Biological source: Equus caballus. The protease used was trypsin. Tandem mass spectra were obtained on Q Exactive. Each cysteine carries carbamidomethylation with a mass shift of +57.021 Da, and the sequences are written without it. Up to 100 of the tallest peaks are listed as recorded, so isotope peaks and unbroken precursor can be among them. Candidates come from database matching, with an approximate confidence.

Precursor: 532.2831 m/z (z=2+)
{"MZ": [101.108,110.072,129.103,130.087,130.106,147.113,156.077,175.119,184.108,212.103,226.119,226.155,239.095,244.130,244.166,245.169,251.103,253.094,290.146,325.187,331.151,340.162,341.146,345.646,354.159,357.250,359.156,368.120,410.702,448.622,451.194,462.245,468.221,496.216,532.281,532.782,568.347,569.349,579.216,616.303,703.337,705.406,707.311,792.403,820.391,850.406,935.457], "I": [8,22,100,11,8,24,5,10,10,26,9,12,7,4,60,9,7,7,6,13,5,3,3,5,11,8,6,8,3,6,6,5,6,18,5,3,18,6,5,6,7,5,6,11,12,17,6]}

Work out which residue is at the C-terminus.
Lysine, i.e. K.

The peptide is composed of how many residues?
The peptide has 9 residues.

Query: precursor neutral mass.
1062.552 Da, found by subtracting 1.00728 from the m/z and multiplying the difference by 2.

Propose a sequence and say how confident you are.
- KDDHPNLPK (99%)

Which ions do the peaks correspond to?
101.108 -> a1, 110.072 -> H immonium, 129.103 -> y1-H2O, 130.087 -> y1-NH3, 130.106 -> y1-H2O M+1, 147.113 -> y1, 184.108 -> PN-CO internal, 212.103 -> PN internal, 226.119 -> b2-H2O, 226.155 -> y2-H2O, 244.130 -> b2, 244.166 -> y2, 245.169 -> y2 M+1, 253.094 -> DH internal, 325.187 -> PNL internal, 341.146 -> b3-H2O, 345.646 -> b6-NH3++, 354.159 -> b6++, 357.250 -> y3, 359.156 -> b3, 368.120 -> DDH internal, 410.702 -> b7++, 462.245 -> HPNL internal, 468.221 -> a4, 496.216 -> b4, 532.281 -> p++, 532.782 -> p++ M+1, 568.347 -> y5, 569.349 -> y5 M+1, 705.406 -> y6, 707.311 -> b6, 792.403 -> a7, 820.391 -> b7, 935.457 -> y8